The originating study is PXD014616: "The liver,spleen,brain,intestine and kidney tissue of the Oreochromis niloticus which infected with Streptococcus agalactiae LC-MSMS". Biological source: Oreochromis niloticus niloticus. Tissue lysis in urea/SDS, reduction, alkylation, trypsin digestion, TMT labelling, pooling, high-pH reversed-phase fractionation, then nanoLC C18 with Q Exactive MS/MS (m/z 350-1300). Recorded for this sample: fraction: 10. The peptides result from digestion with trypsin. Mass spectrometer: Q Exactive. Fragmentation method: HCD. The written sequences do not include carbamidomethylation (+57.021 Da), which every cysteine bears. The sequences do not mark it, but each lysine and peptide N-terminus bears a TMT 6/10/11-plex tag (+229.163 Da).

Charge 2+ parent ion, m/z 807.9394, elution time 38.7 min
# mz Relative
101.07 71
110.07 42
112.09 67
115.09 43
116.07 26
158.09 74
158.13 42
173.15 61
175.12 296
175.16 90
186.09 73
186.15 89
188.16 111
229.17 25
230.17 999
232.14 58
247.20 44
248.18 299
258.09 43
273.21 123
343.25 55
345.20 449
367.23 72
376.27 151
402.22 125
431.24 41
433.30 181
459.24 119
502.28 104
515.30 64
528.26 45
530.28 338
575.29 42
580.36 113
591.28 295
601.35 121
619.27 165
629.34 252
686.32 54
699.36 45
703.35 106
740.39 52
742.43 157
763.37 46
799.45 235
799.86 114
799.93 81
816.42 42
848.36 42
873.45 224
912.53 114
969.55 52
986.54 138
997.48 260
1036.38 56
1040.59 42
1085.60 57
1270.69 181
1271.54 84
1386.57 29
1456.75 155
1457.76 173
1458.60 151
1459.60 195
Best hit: DGQVIGIGAGQQSR
Reliability: firm
Calculated monoisotopic mass: 1613.8688 Da | Explained intensity: 53% | Bonds covered: 10 of 13 | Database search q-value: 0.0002
Ion assignments:
ion	m/z
y1	175.12
y5	575.29
y7	703.35
y9	873.45
y10	986.54
y11	1085.60
y13	1270.69
b1	345.20
b2	402.22
b3	530.28
b4	629.34
b5	742.43
b6	799.45
b7	912.53
b8	969.55
b9	1040.59
y1-NH3	158.09
y7-NH3	686.32
a3	502.28
a4	601.35
int. GAG	186.09
imm Q	101.07
imm R-NH3	112.09
cleaved tag	230.17
Likely interfering peptide: DNCPCCFGK/2 at m/z 808.37, with y1 376.27, y2 433.30, b2 459.24, y3 580.36, b3 619.27, y4 740.39, y6 997.48, b6 1036.38